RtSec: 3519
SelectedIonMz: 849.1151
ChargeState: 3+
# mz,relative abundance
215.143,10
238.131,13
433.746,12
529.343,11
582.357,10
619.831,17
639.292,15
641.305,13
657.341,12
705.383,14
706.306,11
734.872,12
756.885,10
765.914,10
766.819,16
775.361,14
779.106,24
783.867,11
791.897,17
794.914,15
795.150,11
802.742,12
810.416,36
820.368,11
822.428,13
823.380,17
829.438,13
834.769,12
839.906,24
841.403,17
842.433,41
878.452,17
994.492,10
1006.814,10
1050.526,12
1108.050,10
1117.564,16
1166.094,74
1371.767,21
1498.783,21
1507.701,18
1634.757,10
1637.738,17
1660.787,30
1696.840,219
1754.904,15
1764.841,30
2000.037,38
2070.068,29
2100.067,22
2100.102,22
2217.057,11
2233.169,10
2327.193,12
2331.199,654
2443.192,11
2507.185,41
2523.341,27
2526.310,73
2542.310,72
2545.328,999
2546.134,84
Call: LTPYADQLQTKIEENVEELRR
Posterior probability: 90%
Mods: none
Theoretical neutral mass: 2544.3184 Da
Error: +2.0 ppm
Matched intensity: 27%
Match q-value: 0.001
Protein match: Apolipoprotein A-IV (APOA4, Q32PJ2)
Position in protein: 201-221
Protein's organism: Bos taurus
Observed mass: 2544.323 Da
Order taken from the database: L1-T2, Y4-A5, D6-L8, Q9-L19
Peak assignments:
| m/z | ion |
|---|---|
| 2331.199 | y19 |
| 1166.094 | y19 2+ |
| 2000.037 | y16 |
| 1498.783 | y12-NH3 |
| 1117.564 | y18 2+ |
| 822.428 | y13 2+ |
| 215.143 | b2 |
| 1108.050 | b19 2+ |

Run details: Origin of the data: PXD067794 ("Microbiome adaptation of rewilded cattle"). The sample derives from Bos taurus. Conditions of this sample: material: feces; setting: rewilded free-ranging herd, forest and coastal foraging; extract: microbial cell protein, in-gel tryptic digest. Digestion: trypsin. Note that the instrument was timsTOF Pro.